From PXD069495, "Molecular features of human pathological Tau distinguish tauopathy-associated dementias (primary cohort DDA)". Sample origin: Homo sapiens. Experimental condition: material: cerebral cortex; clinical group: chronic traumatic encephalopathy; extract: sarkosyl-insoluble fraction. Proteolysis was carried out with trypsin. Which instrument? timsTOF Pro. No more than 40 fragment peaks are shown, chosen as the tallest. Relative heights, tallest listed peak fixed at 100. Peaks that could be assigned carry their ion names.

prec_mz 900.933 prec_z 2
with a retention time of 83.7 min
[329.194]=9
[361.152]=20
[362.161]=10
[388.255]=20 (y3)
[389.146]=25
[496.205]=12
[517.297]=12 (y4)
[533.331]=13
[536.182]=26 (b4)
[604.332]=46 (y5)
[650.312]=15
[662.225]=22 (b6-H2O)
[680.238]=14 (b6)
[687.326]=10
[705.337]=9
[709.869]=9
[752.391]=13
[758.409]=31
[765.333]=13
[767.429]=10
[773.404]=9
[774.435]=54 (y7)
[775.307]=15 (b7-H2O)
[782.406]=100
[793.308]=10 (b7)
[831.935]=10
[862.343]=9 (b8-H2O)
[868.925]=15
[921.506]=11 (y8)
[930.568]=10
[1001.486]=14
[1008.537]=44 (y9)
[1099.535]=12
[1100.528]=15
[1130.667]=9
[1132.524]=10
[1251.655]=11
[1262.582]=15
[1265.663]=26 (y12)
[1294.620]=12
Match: [Formyl]-NDFMGSLSFGISELQK
Conf.: 80%
Precursor neutral mass: 1799.851 Da